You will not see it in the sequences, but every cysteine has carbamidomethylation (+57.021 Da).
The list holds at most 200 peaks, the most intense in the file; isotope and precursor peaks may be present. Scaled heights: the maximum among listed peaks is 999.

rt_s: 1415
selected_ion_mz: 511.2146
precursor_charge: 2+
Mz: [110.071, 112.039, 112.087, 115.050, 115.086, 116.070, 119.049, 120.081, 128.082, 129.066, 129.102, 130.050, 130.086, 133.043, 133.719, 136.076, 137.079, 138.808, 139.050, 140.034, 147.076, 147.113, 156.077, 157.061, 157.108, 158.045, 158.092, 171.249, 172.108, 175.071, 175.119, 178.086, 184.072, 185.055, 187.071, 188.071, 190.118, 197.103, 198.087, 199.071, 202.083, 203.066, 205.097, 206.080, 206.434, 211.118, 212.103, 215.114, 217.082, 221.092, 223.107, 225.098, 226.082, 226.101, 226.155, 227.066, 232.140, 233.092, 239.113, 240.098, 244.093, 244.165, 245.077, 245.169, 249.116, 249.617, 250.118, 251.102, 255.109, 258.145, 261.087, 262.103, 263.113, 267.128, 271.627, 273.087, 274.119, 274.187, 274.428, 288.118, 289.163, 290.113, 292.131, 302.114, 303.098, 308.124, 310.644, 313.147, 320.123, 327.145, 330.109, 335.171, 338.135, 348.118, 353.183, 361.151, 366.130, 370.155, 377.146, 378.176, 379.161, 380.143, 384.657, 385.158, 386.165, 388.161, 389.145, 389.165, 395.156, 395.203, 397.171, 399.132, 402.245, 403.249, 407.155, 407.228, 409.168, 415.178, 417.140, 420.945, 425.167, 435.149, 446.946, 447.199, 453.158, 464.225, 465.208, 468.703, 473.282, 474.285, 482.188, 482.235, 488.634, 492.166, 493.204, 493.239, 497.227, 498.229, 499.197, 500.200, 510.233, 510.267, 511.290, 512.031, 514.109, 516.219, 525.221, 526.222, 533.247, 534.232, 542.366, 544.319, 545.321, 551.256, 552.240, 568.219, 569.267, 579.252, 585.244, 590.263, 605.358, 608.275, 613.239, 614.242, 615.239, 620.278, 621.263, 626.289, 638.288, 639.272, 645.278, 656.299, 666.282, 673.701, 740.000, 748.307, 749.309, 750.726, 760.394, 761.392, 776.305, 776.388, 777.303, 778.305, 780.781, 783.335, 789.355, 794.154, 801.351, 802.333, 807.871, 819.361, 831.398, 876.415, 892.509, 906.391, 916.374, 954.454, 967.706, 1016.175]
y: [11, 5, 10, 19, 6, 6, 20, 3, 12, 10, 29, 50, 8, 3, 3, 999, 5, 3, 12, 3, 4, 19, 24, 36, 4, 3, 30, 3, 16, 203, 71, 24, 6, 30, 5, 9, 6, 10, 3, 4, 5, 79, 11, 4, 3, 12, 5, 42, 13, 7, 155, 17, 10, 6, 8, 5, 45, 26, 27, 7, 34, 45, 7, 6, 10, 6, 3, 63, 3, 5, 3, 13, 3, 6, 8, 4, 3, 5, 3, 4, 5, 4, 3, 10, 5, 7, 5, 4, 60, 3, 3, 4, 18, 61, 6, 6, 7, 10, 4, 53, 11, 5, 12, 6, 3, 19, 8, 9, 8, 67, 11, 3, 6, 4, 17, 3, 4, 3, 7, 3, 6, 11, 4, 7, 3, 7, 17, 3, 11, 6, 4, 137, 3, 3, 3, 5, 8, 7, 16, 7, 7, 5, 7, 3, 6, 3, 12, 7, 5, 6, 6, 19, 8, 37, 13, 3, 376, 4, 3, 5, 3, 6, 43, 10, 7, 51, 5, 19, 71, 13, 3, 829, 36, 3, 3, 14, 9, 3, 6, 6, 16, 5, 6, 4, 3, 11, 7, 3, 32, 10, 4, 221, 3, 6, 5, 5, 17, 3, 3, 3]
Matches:
1. DSYSSSYGR [99%]
Modifications: none | Molecular formula: C42H60N12O18 | Mass error: -0.2 ppm | Source protein: RNA-binding motif protein, X-linked-like-2 (RBMXL2, O75526) | Organism: Homo sapiens | Neutral mass: 1020.415 Da | Order taken from the database: none
Interpreted peaks: [(175.119, "y1+"), (232.140, "y2+"), (395.203, "y3+"), (482.235, "y4+"), (569.267, "y5+"), (656.299, "y6+"), (819.361, "y7+"), (906.391, "y8+"), (203.066, "b2+"), (366.130, "b3+"), (453.158, "b4+"), (157.108, "y1-H2O+"), (158.092, "y1-NH3+"), (215.114, "y2-NH3+"), (378.176, "y3-NH3+"), (464.225, "y4-H2O+"), (465.208, "y4-NH3+"), (551.256, "y5-H2O+"), (552.240, "y5-NH3+"), (638.288, "y6-H2O+"), (639.272, "y6-NH3+"), (801.351, "y7-H2O+"), (802.333, "y7-NH3+"), (185.055, "b2-H2O+"), (348.118, "b3-H2O+"), (435.149, "b4-H2O+"), (175.071, "a2+"), (338.135, "a3+"), (425.167, "a4+"), (221.092, "int. YG"), (223.107, "int. SY-CO"), (233.092, "int. SY-H2O"), (244.093, "int. SSS-H2O"), (251.102, "int. SY"), (262.103, "int. SSS"), (290.113, "int. SYG-H2O"), (308.124, "int. SYG"), (395.156, "int. SSYG"), (112.087, "imm R-NH3"), (136.076, "imm Y"), (137.079, "imm Y isotope")]

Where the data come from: The biological material was derived from Homo sapiens. The sample: clinical group: histologically normal; time: adult; material: testis; extract: basic reversed-phase peptide fractionation; method: basic reversed-phase fractionation, LTQ Orbitrap Elite; fraction: 13. The protein sample was treated with trypsin for digestion. Spectra were acquired by HCD fragmentation.